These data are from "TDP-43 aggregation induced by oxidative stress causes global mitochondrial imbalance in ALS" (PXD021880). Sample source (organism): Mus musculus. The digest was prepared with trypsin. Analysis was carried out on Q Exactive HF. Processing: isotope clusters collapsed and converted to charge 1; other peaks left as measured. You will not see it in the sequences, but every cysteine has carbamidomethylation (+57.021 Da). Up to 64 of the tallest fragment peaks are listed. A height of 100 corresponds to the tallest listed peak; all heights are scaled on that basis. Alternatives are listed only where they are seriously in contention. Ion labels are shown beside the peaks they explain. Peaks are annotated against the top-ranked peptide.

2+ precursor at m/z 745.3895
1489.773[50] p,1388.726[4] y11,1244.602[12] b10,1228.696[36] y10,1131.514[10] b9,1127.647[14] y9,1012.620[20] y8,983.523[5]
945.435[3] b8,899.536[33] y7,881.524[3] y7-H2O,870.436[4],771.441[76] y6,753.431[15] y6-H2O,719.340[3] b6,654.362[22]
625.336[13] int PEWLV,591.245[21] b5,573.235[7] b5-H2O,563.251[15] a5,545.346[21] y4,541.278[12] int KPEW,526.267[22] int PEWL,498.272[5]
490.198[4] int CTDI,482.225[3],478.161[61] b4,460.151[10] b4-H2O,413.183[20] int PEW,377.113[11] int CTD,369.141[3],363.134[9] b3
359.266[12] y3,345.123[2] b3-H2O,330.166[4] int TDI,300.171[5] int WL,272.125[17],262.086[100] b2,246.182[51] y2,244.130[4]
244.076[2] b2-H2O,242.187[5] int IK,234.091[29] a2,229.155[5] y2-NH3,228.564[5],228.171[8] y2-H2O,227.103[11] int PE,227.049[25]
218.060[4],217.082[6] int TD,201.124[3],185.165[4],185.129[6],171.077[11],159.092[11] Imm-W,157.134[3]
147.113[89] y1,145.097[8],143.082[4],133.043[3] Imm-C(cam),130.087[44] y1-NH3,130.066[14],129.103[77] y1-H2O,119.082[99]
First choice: TCTDIKPEWLVK 99%
Calculated mass: 1488.7647 Da
Precursor mass error: -0.1 ppm
Matched intensity: 80%
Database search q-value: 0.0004
Protein match: ATP-dependent RNA helicase DHX15 (Dhx15, O35286)
Position in protein: 749-760
Taxon: Mus musculus
Neutral mass: 1488.764 Da
Residues whose order the peaks leave open: P7-E8